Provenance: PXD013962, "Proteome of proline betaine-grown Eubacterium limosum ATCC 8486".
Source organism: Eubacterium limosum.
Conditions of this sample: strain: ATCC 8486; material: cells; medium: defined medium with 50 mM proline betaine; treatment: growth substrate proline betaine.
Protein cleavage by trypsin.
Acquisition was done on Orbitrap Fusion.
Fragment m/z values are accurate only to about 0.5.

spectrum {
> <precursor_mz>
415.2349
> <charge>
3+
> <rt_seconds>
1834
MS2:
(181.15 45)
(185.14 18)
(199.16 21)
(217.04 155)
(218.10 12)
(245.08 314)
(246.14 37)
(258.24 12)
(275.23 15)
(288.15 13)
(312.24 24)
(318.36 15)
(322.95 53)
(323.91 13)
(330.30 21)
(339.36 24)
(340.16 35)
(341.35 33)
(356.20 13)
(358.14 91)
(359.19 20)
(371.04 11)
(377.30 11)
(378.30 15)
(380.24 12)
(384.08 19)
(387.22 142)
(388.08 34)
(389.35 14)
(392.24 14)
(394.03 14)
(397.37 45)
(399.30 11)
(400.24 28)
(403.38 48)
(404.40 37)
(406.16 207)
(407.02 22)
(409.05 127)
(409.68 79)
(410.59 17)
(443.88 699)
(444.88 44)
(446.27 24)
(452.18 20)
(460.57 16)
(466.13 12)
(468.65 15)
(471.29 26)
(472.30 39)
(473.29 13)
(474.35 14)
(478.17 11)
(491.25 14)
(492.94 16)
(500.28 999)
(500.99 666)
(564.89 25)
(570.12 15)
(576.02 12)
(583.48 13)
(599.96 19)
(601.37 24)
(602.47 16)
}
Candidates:
1. DELLEELVKR [0.99]
Molecular formula: C54H94N14O19; Calculated mass: 1242.6820 Da; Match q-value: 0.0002; Precursor neutral mass: 1242.683 Da; Order not shown by the fragments: E6-R10
Ion assignments: 217.04 -> a2, 245.08 -> b2, 322.95 -> y5(2+), 340.16 -> b3-H2O, 358.14 -> b3, 359.19 -> b3+i, 387.22 -> y6(2+), 443.88 -> y7(2+), 500.28 -> y8(2+), 564.89 -> y9(2+)